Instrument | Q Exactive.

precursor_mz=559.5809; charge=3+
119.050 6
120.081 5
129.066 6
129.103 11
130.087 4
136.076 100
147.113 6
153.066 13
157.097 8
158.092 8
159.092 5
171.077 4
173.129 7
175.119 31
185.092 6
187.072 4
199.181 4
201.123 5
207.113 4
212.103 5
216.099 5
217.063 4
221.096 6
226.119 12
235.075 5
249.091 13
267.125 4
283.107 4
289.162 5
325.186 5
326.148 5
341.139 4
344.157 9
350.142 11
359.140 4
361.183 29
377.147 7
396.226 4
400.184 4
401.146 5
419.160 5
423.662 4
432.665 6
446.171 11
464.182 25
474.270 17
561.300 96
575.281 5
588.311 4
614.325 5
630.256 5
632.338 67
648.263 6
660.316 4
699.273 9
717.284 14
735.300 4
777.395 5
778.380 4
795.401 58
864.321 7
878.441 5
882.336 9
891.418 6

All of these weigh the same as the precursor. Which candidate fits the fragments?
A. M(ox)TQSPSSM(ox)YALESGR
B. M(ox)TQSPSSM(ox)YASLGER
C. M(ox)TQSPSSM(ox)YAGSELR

Candidate B.

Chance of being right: 99%
Peak assignments:
175.119 → y1
361.183 → y3
474.270 → y4
561.300 → y5
632.338 → y6
795.401 → y7
249.091 → b2
377.147 → b3
464.182 → b4
648.263 → b6
735.300 → b7
882.336 → b8
158.092 → y1-NH3
344.157 → y3-NH3
614.325 → y6-H2O
777.395 → y7-H2O
778.380 → y7-NH3
878.441 → y8-CH4SO
185.092 → b2-CH4SO
359.140 → b3-H2O
400.184 → b4-CH4SO
446.171 → b4-H2O
630.256 → b6-H2O
717.284 → b7-H2O
864.321 → b8-H2O
221.096 → a2
173.129 → internal SL-CO
187.072 → internal GE
201.123 → internal SL
216.099 → internal QS
217.063 → internal SM(ox)-H2O
235.075 → internal SM(ox)
419.160 → internal PSSM(ox)
136.076 → immonium Y